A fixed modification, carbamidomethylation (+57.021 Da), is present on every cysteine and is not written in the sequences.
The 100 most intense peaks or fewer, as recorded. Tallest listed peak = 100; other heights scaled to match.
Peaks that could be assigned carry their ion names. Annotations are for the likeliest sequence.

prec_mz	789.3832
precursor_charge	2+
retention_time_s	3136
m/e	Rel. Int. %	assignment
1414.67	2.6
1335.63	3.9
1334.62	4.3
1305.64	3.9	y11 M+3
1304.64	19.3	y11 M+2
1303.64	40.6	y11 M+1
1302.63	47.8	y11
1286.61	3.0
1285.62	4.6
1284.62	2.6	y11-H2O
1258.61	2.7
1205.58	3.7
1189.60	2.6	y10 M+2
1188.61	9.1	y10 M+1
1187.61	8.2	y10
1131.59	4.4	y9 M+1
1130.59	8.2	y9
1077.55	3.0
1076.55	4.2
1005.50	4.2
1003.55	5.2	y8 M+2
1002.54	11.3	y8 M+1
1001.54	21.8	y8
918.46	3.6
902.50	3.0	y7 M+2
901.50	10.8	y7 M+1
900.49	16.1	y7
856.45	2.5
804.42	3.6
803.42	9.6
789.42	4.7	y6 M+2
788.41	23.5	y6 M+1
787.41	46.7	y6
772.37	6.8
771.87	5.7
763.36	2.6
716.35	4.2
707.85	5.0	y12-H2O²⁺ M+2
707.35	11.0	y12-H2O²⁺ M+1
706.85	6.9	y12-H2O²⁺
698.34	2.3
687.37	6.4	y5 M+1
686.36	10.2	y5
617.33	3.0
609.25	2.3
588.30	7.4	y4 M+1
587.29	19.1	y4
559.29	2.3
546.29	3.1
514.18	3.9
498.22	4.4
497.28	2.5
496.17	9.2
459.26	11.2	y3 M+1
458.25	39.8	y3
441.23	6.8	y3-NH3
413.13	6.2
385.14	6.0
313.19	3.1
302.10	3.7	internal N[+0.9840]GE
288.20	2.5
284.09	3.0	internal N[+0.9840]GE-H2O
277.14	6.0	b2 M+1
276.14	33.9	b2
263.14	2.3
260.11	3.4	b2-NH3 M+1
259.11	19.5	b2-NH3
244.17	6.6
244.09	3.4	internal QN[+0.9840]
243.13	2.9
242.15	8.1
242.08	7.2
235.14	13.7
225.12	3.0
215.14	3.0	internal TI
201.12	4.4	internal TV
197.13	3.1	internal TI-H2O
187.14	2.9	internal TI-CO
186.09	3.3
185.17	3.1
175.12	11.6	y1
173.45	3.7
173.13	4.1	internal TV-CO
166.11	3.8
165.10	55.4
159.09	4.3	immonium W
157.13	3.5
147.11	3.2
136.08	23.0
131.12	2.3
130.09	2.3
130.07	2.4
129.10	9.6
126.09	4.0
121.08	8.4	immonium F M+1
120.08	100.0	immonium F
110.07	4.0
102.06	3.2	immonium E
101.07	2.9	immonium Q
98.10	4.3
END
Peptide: FQN[+0.9840]GETITVEPWR
Reliability: 0.99
Theoretical neutral mass: 1576.7522 Da
Precursor mass error: -0.2 ppm
Share of listed intensity explained: 68%
Bond coverage: 10 of 12
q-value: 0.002
Residues whose order the peaks leave open: F1-Q2, P11-W12

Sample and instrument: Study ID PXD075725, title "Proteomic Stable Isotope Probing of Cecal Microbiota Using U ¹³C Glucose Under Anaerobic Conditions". Sample conditions: organism: mouse cecal microbiota; treatment: 100% U-13C glucose labelling; medium: deoxygenated M9 medium with 0.3 g/L sodium thioglycolate; setting: anaerobic incubation. Proteolysis: trypsin. Mass spectrometer: Orbitrap Fusion Lumos. Fragmentation method: HCD.